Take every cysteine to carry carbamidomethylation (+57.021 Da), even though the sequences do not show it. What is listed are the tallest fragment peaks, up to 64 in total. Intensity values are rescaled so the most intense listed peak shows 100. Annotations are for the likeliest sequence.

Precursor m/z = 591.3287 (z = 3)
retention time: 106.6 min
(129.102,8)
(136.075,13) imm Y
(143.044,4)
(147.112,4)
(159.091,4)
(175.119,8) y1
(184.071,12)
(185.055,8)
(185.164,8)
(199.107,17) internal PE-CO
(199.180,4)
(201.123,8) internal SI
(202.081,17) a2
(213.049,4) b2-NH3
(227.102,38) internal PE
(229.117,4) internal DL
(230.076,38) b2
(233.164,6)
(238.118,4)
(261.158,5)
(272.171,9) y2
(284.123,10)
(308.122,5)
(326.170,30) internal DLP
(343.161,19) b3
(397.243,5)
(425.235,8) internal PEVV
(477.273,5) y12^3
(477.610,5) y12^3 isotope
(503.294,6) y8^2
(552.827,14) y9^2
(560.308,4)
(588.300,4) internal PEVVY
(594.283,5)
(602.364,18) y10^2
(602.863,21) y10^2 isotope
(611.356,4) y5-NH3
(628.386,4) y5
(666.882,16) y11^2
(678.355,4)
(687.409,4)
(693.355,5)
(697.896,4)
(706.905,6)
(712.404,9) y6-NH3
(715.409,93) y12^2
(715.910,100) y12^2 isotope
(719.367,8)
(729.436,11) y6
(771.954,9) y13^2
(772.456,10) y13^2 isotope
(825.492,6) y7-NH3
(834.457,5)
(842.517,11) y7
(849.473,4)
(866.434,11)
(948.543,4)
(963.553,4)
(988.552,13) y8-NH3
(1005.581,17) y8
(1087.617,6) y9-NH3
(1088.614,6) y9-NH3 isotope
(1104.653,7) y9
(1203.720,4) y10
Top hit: NDLPEVVYLTSIRPR
Confidence: 99%
Precursor mass error: +0.8 ppm
Bond coverage: 11 of 14
Residues whose order the peaks leave open: N1-D2, S11-R13

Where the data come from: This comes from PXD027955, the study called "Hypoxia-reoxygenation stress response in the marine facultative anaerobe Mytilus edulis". Sample from Mytilus edulis. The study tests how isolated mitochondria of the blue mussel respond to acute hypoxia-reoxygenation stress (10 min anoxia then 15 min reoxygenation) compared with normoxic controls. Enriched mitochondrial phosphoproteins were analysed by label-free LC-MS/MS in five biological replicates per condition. Experimental condition: material: digestive gland mitochondria; extract: phosphoprotein enrichment; treatment: hypoxia-reoxygenation (10 min anoxia, 15 min reoxygenation). The proteins were cleaved with trypsin. The instrument in this experiment was Q Exactive.